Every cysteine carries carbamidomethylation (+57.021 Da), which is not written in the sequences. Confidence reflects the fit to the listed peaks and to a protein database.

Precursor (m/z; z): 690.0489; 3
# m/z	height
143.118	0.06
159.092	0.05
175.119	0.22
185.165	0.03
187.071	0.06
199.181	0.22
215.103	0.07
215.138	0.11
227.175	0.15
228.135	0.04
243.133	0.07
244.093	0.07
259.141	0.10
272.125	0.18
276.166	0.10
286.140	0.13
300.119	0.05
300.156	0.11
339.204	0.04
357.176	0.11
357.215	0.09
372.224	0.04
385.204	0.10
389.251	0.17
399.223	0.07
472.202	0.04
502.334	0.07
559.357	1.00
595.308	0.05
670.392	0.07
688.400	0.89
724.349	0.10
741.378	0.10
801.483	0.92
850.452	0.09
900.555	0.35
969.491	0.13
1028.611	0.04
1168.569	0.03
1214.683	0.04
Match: VDGILNELDAQVLEGILTR (0.99)
Theoretical neutral mass: 2067.1212 Da
Precursor mass error: +1.8 ppm
Share of listed intensity explained: 91%
Cleavages seen: 14 of 18
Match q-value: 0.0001
Explained peaks:
  175.119 y1
  276.166 y2
  389.251 y3
  502.334 y4
  559.357 y5
  688.400 y6
  801.483 y7
  900.555 y8
  1028.611 y9
  1214.683 y11
  215.103 b2
  272.125 b3
  741.378 b7
  969.491 b9
  259.141 y2-NH3
  372.224 y3-NH3
  670.392 y6-H2O
  595.308 b6-NH3
  724.349 b7-NH3
  187.071 int DA
  199.181 int IL-CO
  215.138 int LT
  227.175 int IL
  228.135 int LN
  243.133 int EL
  244.093 int NE
  286.140 int DGI
  300.156 int LDA
  357.176 int LNE
  399.223 int DGIL
  472.202 int NELD

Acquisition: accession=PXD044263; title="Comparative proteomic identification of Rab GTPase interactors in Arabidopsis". Sample species: Arabidopsis thaliana. The sample: strain: Col-0; material: roots; treatment: naphthyl acetic acid; dose: 5 µM; time: 3 days after treatment (17 days growth); medium: 0.3x Murashige and Skoog, 1% sucrose, liquid; extract: anti-GFP co-immunoprecipitation of crosslinked microsomes. The peptides result from digestion with trypsin. MS used: Q Exactive.